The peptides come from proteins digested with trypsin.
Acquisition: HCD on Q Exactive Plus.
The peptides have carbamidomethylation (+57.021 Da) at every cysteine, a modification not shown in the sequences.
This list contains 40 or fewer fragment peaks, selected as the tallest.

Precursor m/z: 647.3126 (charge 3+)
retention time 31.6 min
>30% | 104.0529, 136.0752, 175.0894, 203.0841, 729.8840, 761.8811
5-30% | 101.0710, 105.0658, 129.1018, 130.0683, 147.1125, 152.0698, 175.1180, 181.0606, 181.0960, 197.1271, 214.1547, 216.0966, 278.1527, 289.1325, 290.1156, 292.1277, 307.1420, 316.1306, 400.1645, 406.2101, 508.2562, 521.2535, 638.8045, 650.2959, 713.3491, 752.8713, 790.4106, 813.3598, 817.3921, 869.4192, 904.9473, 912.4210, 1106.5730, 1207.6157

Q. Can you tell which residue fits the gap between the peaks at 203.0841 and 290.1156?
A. The residue mass of serine (S) is 87.0320, which matches the gap of 87.0315.

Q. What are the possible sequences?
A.
#1 MASQPAM[+15.9949]TSTKPSTVQMK (very high)

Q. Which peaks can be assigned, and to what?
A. imm Q = 101.0710; imm M = 104.0529; y1-H2O+ = 129.1018; y1+ = 147.1125; a2+ = 175.0894; b2+ = 203.0841; SQ internal = 216.0966; y2+ = 278.1527; b3+ = 290.1156; PAM[+15.9949] internal = 316.1306; b4-H2O+ = 400.1645; y3+ = 406.2101; y13++ = 713.3491; y14-CH4SO++ = 729.8840; y14-H2O++ = 752.8713; y14++ = 761.8811; y7+ = 790.4106; y15-NH3++ = 817.3921; y16++ = 869.4192; y17++ = 904.9473; y10+ = 1106.5730; y11+ = 1207.6157

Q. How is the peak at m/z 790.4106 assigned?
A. The peak at m/z 790.4106 is y7+: the last 7 residues (PSTVQMK), charge 1+.

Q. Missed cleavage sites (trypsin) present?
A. None.

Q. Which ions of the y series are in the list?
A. y1, y2, y3, y7, y10, y11, y13, y14, y16 and y17.

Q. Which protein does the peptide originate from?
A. Uncharacterized protein (AXG93_1154s1290, A0A176WT31), residues 173 to 190 (shared; other genes: 1).